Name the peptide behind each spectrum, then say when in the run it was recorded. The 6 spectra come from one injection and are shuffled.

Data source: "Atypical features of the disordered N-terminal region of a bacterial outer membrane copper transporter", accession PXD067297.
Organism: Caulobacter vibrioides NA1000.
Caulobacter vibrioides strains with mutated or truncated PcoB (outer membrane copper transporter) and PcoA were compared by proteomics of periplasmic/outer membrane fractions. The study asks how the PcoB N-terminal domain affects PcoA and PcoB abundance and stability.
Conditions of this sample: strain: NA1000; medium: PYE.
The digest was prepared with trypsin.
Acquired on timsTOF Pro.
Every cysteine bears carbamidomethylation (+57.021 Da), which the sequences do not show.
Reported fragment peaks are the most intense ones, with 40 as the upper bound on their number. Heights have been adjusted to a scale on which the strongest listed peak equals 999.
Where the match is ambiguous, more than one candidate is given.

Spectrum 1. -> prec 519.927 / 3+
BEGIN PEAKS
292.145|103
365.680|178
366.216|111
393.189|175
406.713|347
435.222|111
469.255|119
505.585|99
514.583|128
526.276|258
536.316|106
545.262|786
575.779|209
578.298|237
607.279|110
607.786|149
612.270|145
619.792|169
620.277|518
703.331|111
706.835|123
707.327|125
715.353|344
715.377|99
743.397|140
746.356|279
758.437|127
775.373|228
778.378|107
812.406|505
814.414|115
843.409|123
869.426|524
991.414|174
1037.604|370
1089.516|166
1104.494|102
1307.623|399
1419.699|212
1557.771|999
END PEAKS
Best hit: HIAFGYGPHTCIGK, probability 99%
Peak identities: 578.298 (y5), 715.353 (y6), 812.406 (y7), 406.713 (y7²⁺), 869.426 (y8), 435.222 (y8²⁺), 1089.516 (y10), 545.262 (y10²⁺), 1307.623 (y12), 469.255 (b4), 526.276 (b5), 746.356 (b7), 843.409 (b8), 612.270 (b11-H2O²⁺), 1557.771 (precursor), 393.189 (GPHT internal)
Elution time: 25.2 minutes

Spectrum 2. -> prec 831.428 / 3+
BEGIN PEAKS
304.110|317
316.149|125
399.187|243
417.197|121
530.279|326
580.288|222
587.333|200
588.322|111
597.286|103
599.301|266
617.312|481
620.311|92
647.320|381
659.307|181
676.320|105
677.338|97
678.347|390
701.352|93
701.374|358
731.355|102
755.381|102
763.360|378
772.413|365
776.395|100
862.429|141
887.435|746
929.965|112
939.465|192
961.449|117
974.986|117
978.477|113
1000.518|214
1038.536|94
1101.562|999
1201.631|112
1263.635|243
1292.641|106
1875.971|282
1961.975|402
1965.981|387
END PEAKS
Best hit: TDSLLSPYTSNIVTLDANNNIAR, probability 99%
Peak identities: 587.333 (y5), 701.374 (y6), 772.413 (y7), 887.435 (y8), 1000.518 (y9), 1101.562 (y10), 1875.971 (y17), 1038.536 (y19²⁺), 304.110 (b3), 417.197 (b4), 530.279 (b5), 617.312 (b6), 978.477 (b9), 1292.641 (b12), 755.381 (y7-NH3), 929.965 (y17-NH3²⁺), 399.187 (b4-H2O), 599.301 (b6-H2O), 316.149 (DSL internal)
Elution time: 48.2 minutes

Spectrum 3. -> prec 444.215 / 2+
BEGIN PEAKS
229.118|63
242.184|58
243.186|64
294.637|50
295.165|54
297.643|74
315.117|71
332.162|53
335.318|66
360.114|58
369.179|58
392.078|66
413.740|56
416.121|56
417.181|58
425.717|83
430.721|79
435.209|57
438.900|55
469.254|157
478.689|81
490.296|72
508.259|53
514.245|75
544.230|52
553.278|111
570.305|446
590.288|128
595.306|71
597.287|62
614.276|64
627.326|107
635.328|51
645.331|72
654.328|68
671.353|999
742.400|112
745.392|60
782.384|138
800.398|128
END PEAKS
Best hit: SETTFFR, probability 99%
Peak identities: 469.254 (y3), 570.305 (y4), 671.353 (y5), 800.398 (y6), 553.278 (y4-NH3), 654.328 (y5-NH3), 782.384 (y6-H2O), 435.209 (precursor-H2O²⁺)
Elution time: 26.2 minutes

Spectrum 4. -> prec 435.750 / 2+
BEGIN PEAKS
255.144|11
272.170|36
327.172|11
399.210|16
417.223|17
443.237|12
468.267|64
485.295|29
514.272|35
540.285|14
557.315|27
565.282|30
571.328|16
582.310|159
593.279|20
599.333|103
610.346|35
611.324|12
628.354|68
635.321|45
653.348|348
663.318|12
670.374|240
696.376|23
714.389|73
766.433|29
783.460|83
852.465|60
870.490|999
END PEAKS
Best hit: SLANGRPR, probability 99%
Peak identities: 272.170 (y2), 485.295 (y4), 670.374 (y6), 783.460 (y7), 599.333 (b6), 696.376 (b7), 255.144 (y2-NH3), 468.267 (y4-NH3), 653.348 (y6-NH3), 327.172 (y6-NH3²⁺), 766.433 (y7-NH3), 582.310 (b6-NH3), 571.328 (a6), 870.490 (precursor), 399.210 (ANGR internal)
Elution time: 9.0 minutes

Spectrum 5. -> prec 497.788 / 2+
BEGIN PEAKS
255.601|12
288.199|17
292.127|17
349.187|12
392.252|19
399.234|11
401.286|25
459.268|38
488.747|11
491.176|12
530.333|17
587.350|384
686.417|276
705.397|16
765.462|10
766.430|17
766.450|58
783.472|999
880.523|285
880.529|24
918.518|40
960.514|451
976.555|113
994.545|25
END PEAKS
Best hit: NPPVGELLR, probability 99%
Peak identities: 288.199 (y2), 401.286 (y3), 530.333 (y4), 587.350 (y5), 686.417 (y6), 783.472 (y7), 880.523 (y8), 765.462 (y7-H2O), 766.450 (y7-NH3), 292.127 (b3-NH3)
Elution time: 31.6 minutes

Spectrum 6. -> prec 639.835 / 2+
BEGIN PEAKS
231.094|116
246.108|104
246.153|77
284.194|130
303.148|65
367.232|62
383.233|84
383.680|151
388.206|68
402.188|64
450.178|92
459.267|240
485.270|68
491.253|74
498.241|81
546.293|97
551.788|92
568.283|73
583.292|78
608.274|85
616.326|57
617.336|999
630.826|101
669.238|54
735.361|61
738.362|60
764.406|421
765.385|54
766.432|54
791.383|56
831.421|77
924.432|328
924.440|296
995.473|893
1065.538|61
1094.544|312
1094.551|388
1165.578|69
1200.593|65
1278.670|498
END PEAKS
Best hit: IAVACFASNVAR, probability 99%
Peak identities: 246.153 (y2), 459.267 (y4), 546.293 (y5), 617.336 (y6), 764.406 (y7), 924.432 (y8), 995.473 (y9), 498.241 (y9²⁺), 1094.544 (y10), 1165.578 (y11), 583.292 (y11²⁺), 284.194 (b3), 630.826 (precursor-H2O²⁺), 450.178 (ACFA internal)
Elution time: 34.2 minutes